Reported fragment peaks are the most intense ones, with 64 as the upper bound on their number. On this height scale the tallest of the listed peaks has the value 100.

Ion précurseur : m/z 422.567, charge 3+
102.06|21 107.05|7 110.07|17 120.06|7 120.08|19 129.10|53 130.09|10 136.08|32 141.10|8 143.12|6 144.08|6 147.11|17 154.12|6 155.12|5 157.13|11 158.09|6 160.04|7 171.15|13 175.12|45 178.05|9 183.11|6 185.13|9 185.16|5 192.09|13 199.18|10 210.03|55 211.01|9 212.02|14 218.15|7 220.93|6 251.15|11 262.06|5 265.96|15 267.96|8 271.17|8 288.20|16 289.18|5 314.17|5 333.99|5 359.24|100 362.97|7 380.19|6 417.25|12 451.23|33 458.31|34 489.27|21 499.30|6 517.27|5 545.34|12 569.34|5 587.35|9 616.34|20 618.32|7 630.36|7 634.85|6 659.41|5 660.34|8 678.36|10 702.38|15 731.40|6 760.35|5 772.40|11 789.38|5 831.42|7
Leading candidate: HLEALGGVEAAAK
Est. probability: 99%
Alternatives: n/a
PTMs: none
Elemental formula: C55H92N16O18
Calculated monoisotopic mass: 1264.6776 Da
Matched intensity: 26%
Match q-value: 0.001
Neutral mass: 1264.679 Da
Residues the ladder does not order: H1-L2, E9-A10
Annotation:
102.06,Imm-E
110.07,Imm-H
129.10,y1-H2O+
130.09,y1-NH3+
147.11,y1+
218.15,y2+
251.15,b2+
289.18,y3+
380.19,b3+
451.23,b4+
489.27,y5+
678.36,b7+
702.38,y8+

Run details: Peptides were produced with trypsin as the protease. Fragments with a clear isotope pattern were recalculated as singly charged ions.